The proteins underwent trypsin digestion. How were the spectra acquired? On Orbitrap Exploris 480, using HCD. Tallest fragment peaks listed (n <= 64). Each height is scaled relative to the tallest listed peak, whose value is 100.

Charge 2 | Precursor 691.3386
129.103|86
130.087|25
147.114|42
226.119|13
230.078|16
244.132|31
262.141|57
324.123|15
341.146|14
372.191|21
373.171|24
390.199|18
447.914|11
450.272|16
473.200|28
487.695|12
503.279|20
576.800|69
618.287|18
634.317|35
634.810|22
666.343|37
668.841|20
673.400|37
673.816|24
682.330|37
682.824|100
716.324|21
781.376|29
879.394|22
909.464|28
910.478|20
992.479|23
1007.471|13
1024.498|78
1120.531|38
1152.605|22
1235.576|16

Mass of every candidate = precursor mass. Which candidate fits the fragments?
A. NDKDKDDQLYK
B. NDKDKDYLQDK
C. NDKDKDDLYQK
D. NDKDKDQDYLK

NDKDKDYLQDK, labeled B. Match counts for b and y ions: 13 for A, 19 for B, 13 for C and 13 for D.

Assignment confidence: confident
Peak annotations: p-17^2+ 682.824 | y1-18 129.103 | y8 1024.498 | y9^2+ 576.800 | y2 262.141 | y1 147.114 | b9 1120.531 | y5 666.343 | p-18^2+ 682.330 | y10^2+ 634.317 | y2-18 244.132 | y6 781.376 | y7 909.464 | b4 473.200 | y1-17 130.087 | y3-17 373.171 | b8 992.479 | y9 1152.605 | b7 879.394 | y3-18 372.191 | b6 716.324 | y4 503.279 | y3 390.199 | b10^2+ 618.287 | b2 230.078 | b10 1235.576 | b3-17 341.146 | y8-17 1007.471